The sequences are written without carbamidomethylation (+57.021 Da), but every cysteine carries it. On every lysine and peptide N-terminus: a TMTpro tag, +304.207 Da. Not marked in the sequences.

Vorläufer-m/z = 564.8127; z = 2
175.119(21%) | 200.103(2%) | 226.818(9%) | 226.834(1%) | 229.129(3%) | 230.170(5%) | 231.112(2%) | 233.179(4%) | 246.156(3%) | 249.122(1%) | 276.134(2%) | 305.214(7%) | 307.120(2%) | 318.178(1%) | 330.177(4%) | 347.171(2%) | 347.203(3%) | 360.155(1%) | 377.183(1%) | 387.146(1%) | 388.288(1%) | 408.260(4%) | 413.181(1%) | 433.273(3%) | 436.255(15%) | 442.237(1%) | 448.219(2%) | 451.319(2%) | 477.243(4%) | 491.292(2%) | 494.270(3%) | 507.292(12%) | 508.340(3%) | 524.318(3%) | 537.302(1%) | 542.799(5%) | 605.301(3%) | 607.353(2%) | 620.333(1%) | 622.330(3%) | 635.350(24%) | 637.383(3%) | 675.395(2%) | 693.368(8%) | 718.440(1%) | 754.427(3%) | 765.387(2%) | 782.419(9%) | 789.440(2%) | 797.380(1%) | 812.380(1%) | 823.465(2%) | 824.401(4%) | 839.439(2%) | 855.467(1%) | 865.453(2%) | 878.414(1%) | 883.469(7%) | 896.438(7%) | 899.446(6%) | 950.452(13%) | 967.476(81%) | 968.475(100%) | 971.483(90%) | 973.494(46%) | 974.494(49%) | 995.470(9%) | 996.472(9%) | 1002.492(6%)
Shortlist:
#1 MAQFTAR (confidence 0.99)
Chemical formula: C43[13C]7H82N12[15N]2O13S
Share of listed intensity explained: 23%
Bond coverage: 6 of 6
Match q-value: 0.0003
Fragment ions: 175.119 y_1 | 246.156 y_2 | 347.203 y_3 | 494.270 y_4 | 622.330 y_5 | 693.368 y_6 | 436.255 b_1 | 507.292 b_2 | 635.350 b_3 | 782.419 b_4 | 883.469 b_5 | 229.129 y_2-NH3 | 330.177 y_3-NH3 | 477.243 y_4-NH3 | 605.301 y_5-NH3 | 765.387 b_4-NH3 | 865.453 b_5-H2O | 408.260 a_1 | 607.353 a_3 | 754.427 a_4 | 855.467 a_5 | 347.171 AQF internal | 377.183 QFT internal | 448.219 AQFT internal | 305.214 whole tag

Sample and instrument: Protease: trypsin. Mass spectrometer used: Orbitrap Fusion Lumos.